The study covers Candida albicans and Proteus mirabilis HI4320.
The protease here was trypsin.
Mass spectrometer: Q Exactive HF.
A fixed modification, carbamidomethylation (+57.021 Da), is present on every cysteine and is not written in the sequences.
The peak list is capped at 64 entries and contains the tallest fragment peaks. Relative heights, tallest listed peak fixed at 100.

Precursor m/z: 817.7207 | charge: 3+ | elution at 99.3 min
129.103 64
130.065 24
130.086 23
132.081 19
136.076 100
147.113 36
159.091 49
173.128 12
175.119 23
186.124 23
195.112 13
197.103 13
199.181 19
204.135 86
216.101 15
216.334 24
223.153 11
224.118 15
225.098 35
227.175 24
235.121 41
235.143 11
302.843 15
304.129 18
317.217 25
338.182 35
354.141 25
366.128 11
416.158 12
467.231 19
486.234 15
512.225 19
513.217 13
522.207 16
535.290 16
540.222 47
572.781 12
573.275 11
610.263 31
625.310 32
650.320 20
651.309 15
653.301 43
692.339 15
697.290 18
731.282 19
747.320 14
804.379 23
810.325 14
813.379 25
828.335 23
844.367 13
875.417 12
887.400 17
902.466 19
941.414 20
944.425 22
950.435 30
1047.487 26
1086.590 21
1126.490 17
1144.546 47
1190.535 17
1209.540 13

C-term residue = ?
K, lysine.

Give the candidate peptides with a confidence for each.
1) WESHIYAGYTVPPHYDSMIGK | very strong, 99%

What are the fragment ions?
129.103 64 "y1-H2O"
130.065 24 "unknown"
130.086 23 "y1-NH3"
132.081 19 "unknown"
136.076 100 "imm. Y"
147.113 36 "y1"
159.091 49 "imm. W"
173.128 12 "unknown"
175.119 23 "unknown"
186.124 23 "y2-H2O"
195.112 13 "int. PP"
197.103 13 "int. SH-CO"
199.181 19 "unknown"
204.135 86 "y2"
216.101 15 "unknown"
216.334 24 "unknown"
223.153 11 "unknown"
224.118 15 "unknown"
225.098 35 "int. SH"
227.175 24 "unknown"
235.121 41 "int. PH"
235.143 11 "unknown"
302.843 15 "unknown"
304.129 18 "unknown"
317.217 25 "y3"
338.182 35 "int. SHI"
354.141 25 "int. ESH"
366.128 11 "int. YDS"
416.158 12 "int. HYD"
467.231 19 "unknown"
486.234 15 "unknown"
512.225 19 "a4"
513.217 13 "unknown"
522.207 16 "b4-H2O"
535.290 16 "y5"
540.222 47 "b4"
572.781 12 "y10^2"
573.275 11 "unknown"
610.263 31 "int. PPHYD"
625.310 32 "a5"
650.320 20 "y6"
651.309 15 "unknown"
653.301 43 "b5"
692.339 15 "unknown"
697.290 18 "int. PPHYDS"
731.282 19 "int. PHYDSM"
747.320 14 "unknown"
804.379 23 "unknown"
810.325 14 "unknown"
813.379 25 "y7"
828.335 23 "unknown"
844.367 13 "unknown"
875.417 12 "unknown"
887.400 17 "b7"
902.466 19 "unknown"
941.414 20 "unknown"
944.425 22 "b8"
950.435 30 "y8"
1047.487 26 "y9"
1086.590 21 "unknown"
1126.490 17 "unknown"
1144.546 47 "y10"
1190.535 17 "b10-H2O"
1209.540 13 "unknown"

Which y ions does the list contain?
y1, y2, y3, y5, y6, y7, y8, y9 and y10.

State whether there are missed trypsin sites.
None were missed.

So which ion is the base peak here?
For m/z 136.076, the assignment is imm. Y: the immonium ion of tyrosine.

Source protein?
Biotin carboxylase (accC, B4EX26, Proteus mirabilis), residues 367 to 387.